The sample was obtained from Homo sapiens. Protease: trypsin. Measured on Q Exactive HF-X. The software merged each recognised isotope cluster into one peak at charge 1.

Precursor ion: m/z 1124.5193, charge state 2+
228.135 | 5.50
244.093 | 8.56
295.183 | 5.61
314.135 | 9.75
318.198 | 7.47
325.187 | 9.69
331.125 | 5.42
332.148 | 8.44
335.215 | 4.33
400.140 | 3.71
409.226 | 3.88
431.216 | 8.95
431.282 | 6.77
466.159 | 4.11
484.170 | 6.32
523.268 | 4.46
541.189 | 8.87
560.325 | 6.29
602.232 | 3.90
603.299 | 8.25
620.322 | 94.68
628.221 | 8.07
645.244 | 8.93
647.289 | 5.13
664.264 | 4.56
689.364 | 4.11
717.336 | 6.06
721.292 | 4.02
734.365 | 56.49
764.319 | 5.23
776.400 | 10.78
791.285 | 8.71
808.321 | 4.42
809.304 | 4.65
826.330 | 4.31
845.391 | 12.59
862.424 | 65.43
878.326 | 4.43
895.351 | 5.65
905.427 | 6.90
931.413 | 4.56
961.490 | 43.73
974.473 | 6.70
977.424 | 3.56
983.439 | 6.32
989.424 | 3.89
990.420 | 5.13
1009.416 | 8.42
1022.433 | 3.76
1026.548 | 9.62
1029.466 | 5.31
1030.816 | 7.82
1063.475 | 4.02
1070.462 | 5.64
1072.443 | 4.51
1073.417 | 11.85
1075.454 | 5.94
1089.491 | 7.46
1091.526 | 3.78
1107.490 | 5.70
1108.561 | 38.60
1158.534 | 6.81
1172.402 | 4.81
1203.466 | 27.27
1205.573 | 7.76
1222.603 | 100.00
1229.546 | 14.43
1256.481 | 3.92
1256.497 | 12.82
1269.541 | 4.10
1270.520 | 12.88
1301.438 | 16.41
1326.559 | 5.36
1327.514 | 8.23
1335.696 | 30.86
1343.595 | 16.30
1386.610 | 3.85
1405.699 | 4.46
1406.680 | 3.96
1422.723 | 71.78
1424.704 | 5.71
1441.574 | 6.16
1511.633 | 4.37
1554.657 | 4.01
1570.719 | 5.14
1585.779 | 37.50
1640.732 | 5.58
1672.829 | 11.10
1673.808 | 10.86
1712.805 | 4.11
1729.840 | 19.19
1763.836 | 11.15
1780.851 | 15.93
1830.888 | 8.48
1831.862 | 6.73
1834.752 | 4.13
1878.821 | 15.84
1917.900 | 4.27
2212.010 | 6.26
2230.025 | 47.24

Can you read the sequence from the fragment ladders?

The precursor m/z of 1124.5193 at charge 2+ translates to a neutral mass of 2247.024 Da.

Starting from water plus a proton (19.018), the y series reads from the C-terminus:
y2 295.183: +276.165 = a gap that may be L/I + Y (this step gives no order)
y3 409.226: +114.043 = N
y4 523.268: +114.042 = N
y5 620.322: +97.054 = P
y6 734.365: +114.043 = N
y7 862.424: +128.059 = Q
y8 961.490: +99.066 = V
y9 1108.561: +147.071 = F
y10 1222.603: +114.042 = N
y11 1335.696: +113.093 = L/I
y12 1422.723: +87.027 = S
y13 1585.779: +163.056 = Y
y14 1672.829: +87.050 = S
y15 1729.840: +57.011 = G
y16 1830.888: +101.048 = T
y17 1917.900: +87.012 = S
What is left from the last y ion to MH+: 330.13 = unidentified residues

b ions: N-terminus first, starting mass one proton (1.007):
b2 244.093: +243.086 = a gap that may be D + Q, or E + N, or G + W (this step gives no order)
b3 331.125: +87.032 = S
b(n) 826.330: +495.205 = unidentified residues
b(n) 1386.610: +560.280 = unidentified residues

From these steps alone: <gap 243.086>SSTGSYSLNFVQNPNN<gap 276.165>. Mass does not tell L from I, so L stands for either.

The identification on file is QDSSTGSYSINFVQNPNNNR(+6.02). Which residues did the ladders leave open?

Gap 243.086 -> QD (243.086)
Gap 276.165 -> NR(+6.02) (276.164)
Total: 2247.025 Da calculated, 2247.024 Da from the precursor.

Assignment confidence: high, 99%
Peak annotations:
295.18 → y2 +NR(+6.02)
409.23 → y3 +N
523.27 → y4 +N
620.32 → y5 +P
734.37 → y6 +N
862.42 → y7 +Q
961.49 → y8 +V
1108.56 → y9 +F
1222.60 → y10 +N
1335.70 → y11 +I
1422.72 → y12 +S
1585.78 → y13 +Y
1672.83 → y14 +S
1729.84 → y15 +G
1830.89 → y16 +T
1917.90 → y17 +S
244.09 → b2 +QD
331.13 → b3 +S
826.33 → b8
1386.61 → b13
603.30 → y5-17
717.34 → y6-17
845.39 → y7-17
1091.53 → y9-17
1205.57 → y10-17
1405.70 → y12-17
1712.81 → y15-17
645.24 → b7-18
808.32 → b8-18
809.30 → b8-17
895.35 → b9-18
1009.42 → b10-17
1269.54 → b12-18
1270.52 → b12-17
228.14 → IN internal